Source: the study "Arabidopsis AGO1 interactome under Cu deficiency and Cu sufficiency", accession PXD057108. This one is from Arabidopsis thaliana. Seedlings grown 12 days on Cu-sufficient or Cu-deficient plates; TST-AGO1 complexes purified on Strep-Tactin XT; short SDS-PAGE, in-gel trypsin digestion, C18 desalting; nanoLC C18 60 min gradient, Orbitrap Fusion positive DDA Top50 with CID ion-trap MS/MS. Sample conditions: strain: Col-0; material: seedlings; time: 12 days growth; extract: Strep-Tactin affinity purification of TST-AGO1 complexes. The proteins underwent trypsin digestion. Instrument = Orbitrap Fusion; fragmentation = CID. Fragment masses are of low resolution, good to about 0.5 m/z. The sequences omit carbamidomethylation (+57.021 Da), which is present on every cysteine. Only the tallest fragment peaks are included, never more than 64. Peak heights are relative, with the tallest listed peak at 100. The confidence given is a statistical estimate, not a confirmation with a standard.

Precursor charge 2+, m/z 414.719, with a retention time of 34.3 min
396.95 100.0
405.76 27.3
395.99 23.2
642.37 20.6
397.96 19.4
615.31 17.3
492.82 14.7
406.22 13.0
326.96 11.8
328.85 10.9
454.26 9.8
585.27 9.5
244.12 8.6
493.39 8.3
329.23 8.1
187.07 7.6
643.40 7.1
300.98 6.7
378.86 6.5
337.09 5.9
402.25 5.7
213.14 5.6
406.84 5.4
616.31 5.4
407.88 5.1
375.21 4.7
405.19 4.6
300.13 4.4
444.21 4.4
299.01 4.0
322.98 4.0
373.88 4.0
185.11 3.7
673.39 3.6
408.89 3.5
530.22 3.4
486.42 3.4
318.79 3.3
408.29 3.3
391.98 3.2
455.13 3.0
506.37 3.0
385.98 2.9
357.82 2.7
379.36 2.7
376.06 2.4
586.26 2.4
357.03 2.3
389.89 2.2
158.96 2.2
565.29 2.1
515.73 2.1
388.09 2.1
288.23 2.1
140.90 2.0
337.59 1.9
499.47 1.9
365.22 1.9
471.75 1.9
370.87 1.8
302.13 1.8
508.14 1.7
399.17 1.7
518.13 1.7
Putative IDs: {"GEGMPIPK": "99%"}
Modifications: none
Chemical formula: C36H61N9O11S
Calculated mass: 827.4211 Da
Bonds covered: 2 of 7
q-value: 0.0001
What each peak is: 187.07 (b2) | 244.12 (b3 or y2) | 357.03 (b4-H2O) | 375.21 (b4) | 405.76 (p-H2O++) | 444.21 (a5) | 454.26 (y4) | 455.13 (y4 M+1) | 585.27 (b6 or y5) | 642.37 (y6) | 643.40 (y6 M+1)